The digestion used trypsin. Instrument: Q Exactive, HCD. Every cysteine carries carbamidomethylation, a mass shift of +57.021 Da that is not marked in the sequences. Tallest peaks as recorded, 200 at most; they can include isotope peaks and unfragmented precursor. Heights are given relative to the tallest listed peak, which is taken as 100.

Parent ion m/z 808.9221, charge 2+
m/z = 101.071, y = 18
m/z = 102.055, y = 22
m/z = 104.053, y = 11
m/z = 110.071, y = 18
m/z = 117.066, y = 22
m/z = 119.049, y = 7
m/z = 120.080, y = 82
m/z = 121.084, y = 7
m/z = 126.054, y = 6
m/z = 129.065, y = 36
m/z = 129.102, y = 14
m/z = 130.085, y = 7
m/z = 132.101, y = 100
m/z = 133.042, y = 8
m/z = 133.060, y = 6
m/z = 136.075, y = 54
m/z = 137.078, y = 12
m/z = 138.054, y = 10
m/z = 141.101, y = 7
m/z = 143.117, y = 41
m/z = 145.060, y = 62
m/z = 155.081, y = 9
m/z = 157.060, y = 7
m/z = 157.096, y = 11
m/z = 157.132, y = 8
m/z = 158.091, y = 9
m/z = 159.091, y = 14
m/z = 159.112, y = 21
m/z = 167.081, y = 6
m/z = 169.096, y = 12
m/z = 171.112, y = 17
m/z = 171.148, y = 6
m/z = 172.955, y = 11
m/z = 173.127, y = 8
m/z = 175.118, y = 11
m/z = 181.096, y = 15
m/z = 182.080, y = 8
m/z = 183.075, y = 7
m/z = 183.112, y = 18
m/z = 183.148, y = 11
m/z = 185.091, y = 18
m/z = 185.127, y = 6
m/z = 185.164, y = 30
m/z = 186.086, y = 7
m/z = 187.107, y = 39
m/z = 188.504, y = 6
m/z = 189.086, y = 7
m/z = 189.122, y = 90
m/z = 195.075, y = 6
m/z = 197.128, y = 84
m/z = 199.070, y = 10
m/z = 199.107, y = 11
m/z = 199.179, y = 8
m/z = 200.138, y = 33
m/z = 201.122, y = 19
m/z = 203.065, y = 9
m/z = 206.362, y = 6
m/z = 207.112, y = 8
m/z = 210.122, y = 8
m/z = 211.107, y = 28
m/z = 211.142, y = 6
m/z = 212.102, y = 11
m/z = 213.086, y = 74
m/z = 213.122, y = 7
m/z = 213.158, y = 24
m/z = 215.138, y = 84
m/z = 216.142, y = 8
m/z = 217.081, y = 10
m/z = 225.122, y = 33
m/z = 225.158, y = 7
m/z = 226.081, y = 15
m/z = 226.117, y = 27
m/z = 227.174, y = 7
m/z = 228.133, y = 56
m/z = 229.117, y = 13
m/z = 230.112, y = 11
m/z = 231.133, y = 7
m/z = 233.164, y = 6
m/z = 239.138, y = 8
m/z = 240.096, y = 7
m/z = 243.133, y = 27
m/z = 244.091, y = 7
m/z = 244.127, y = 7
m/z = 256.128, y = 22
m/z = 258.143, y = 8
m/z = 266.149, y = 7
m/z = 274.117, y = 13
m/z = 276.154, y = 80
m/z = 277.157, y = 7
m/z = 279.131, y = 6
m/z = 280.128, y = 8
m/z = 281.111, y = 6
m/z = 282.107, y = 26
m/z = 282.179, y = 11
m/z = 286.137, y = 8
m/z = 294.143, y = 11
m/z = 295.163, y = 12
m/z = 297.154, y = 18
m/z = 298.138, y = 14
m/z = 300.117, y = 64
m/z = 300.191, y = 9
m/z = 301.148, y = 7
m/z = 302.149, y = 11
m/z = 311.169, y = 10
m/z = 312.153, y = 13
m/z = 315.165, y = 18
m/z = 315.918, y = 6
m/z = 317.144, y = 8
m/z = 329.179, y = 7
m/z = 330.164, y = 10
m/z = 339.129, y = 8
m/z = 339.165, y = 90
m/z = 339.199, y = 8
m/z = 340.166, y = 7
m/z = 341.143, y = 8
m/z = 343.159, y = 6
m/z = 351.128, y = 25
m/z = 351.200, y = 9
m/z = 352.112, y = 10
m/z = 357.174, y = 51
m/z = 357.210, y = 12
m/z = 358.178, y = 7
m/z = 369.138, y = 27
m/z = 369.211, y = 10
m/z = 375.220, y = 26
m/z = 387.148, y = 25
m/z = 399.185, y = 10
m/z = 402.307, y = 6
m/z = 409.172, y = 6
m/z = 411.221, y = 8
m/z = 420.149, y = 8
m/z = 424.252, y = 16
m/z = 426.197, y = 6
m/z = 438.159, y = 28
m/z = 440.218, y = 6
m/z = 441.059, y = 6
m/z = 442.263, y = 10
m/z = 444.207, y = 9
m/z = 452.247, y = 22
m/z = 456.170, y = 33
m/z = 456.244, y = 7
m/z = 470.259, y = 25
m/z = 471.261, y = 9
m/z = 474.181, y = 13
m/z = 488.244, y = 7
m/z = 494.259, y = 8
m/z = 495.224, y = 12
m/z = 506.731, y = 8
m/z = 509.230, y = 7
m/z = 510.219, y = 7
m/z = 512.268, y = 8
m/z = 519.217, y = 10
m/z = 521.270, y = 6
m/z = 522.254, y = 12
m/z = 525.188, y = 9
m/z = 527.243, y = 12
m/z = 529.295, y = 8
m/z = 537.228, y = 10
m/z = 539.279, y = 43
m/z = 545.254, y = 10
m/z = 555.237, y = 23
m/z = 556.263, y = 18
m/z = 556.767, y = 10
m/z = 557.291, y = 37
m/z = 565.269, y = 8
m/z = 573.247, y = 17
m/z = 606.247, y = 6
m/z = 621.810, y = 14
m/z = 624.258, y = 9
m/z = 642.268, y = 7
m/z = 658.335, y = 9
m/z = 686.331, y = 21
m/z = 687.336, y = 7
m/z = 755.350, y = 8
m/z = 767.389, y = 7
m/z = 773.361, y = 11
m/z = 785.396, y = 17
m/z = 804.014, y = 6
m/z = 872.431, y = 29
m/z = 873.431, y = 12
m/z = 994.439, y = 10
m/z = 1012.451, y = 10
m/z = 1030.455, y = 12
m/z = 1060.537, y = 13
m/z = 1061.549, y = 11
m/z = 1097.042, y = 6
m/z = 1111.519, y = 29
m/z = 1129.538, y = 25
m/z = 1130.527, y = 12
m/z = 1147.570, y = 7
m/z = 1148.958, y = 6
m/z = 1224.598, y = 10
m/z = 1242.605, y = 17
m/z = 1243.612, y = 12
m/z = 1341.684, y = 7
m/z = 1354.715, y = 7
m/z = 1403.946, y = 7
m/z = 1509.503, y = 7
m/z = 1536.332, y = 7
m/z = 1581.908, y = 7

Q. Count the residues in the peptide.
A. Its length is 16 residues.

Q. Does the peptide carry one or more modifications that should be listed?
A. No, none.

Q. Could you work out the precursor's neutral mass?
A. 1615.830 Da, where the mass equals 2 times (m/z − 1.00728).

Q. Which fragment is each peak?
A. y1 +L at 132.101 | y2 +G at 189.122 | y3 +S at 276.154 | y4 +V at 375.220 | y11 at 1060.537 | y12 +S at 1147.570 | b2 +EI at 243.133 | b3 +N at 357.174 | b4 +L at 470.259 | b5 +S at 557.291 | b10 at 1030.455 | b11 +V at 1129.538 | b12 +I at 1242.605 | b13 +V at 1341.684 | y2-H2O at 171.112 | y3-H2O at 258.143 | y4-H2O at 357.210 | b2-H2O at 225.122 | b3-H2O at 339.165 | b4-H2O at 452.247 | b5-H2O at 539.279 | b10-H2O at 1012.451 | b11-H2O at 1111.519 | b12-H2O at 1224.598 | a1 at 102.055 | a2 at 215.138 | a3 at 329.179 | a4 at 442.263 | a5 at 529.295 | int(VSG-H2O) at 226.117 | int(VSG) at 244.127 | int(SPD-H2O) at 282.107 | int(SVI-H2O) at 282.179 | int(NLS-H2O) at 297.154 | int(SPD) at 300.117 | int(SVI) at 300.191 | int(NLS) at 315.165 | int(SPDS) at 387.148 | int(PDSSS) at 474.181 | int(PDSSSV) at 573.247 | a2 M+1 at 216.142 | y3 M+1 at 277.157 | b3-H2O M+1 at 340.166 | b3 M+1 at 358.178 | b4 M+1 at 471.261 | y11 M+1 at 1061.549 | b12 M+1 at 1243.612

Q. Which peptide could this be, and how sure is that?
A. EINLSPDSSSVIVSGL
Est. probability: 0.99